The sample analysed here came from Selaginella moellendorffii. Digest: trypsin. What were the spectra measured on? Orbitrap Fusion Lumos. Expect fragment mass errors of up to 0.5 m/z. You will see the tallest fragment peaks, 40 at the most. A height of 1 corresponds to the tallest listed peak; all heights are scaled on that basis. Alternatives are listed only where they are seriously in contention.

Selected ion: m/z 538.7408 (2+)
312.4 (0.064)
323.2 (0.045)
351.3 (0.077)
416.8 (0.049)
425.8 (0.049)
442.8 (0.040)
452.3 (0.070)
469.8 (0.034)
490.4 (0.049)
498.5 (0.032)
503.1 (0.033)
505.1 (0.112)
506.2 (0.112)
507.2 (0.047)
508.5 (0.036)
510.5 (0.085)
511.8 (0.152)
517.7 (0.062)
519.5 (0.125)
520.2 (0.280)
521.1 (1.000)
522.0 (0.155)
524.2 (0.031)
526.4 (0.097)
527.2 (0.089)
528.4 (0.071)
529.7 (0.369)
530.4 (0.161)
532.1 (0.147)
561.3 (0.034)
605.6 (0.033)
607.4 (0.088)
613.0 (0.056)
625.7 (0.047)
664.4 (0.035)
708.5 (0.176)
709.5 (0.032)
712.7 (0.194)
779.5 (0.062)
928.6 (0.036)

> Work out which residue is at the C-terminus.
K, that is, lysine.

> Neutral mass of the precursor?
That works out to 1075.467 Da: (m/z − 1.00728) × 2.

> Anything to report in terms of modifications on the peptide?
None.

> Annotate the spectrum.
ion	m/z
prec-H2O++	529.7
y6	708.5
y4	506.2
y5	607.4
b4-H2O	351.3
b5-H2O	452.3
y7	779.5
y4 M+1	507.2
y6 M+1	709.5

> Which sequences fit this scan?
{"EPAATTEDDK": "99%"}

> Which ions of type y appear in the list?
y4, y5, y6 and y7.

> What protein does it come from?
Uncharacterized protein (SELMODRAFT_443333, D8S0I6), residues 1870 to 1879.

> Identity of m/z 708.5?
m/z 708.5 corresponds to y6, i.e. the last 6 residues (TTEDDK), charge 1+.

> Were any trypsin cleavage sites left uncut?
No site was missed.